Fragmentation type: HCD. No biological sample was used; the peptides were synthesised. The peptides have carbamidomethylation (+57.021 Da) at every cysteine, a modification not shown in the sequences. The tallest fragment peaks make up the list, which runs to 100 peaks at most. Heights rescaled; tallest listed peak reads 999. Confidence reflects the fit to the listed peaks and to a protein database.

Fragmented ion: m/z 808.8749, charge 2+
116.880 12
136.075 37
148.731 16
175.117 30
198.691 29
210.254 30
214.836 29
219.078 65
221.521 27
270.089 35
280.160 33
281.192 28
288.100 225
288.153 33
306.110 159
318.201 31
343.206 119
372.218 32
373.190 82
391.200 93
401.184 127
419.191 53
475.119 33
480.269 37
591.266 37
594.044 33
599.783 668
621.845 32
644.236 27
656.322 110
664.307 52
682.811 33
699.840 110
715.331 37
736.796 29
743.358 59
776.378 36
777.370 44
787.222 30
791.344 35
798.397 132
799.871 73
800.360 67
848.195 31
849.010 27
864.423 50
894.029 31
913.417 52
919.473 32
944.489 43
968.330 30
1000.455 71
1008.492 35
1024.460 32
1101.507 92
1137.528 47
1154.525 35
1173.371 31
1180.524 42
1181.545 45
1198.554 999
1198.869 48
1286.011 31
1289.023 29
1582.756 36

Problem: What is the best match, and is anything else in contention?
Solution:
1) MSSLPTSDGFNHPAR (99%)

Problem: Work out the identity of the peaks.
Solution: 175.117 (y1), 219.078 (b2), 288.100 (b3-H2O), 288.153 (int SSL), 306.110 (b3), 343.206 (y3), 391.200 (a4), 401.184 (b4-H2O), 419.191 (b4), 480.269 (y4), 591.266 (y11-NH3^2+), 599.783 (y11^2+), 656.322 (y12^2+), 699.840 (y13^2+), 743.358 (y14^2+), 798.397 (y7), 799.871 (precursor-H2O^2+), 800.360 (precursor-NH3^2+), 913.417 (y8), 1000.455 (y9), 1101.507 (y10), 1181.545 (y11-NH3), 1198.554 (y11)

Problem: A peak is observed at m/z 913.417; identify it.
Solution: The signal at m/z 913.417 is annotated y8: the last 8 residues (DGFNHPAR), charge 1+.